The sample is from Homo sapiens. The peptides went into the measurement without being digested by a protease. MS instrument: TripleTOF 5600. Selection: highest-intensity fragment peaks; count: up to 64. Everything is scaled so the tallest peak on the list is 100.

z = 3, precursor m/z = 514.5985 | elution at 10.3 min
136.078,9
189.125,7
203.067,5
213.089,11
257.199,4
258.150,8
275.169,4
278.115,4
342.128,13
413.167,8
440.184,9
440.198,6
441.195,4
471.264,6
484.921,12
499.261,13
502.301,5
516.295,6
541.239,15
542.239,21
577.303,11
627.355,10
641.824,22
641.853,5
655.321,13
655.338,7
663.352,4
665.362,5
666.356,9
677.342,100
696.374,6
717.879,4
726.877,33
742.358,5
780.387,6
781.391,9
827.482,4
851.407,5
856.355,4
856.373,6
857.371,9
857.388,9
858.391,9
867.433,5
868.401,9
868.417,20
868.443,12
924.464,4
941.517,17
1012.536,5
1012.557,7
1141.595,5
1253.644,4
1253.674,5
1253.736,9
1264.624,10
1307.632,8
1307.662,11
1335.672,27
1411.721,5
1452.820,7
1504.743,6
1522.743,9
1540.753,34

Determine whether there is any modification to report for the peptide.
No modification to report.

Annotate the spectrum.
189.125 [y2 +VA] | 499.261 [b4] | 627.355 [b5 +K] | 827.482 [b7 +SI] | 941.517 [b8 +N] | 471.264 [b8^2+] | 577.303 [b10^2+ +PD] | 641.824 [b11^2+ +E] | 677.342 [b12^2+ +A] | 726.877 [b13^2+ +V] | 1253.644 [y12-NH3] | 696.374 [b6-H2O] | 1264.624 [b11-H2O] | 1335.672 [b12-H2O] | 717.879 [b13-H2O^2+] | 213.089 [internal PD] | 342.128 [internal PDE] | 413.167 [internal PDEA]

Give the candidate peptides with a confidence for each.
RDLNKSINPDEAVA
Est. probability: 0.99

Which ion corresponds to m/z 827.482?
At m/z 827.482 the ion is b7, which denotes the first 7 residues (RDLNKSI), charge 1+.

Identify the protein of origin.
Heat shock 70 kDa protein 1-like (HSPA1L, P34931), residues 359 to 372 (other genes whose proteins hold it: 1).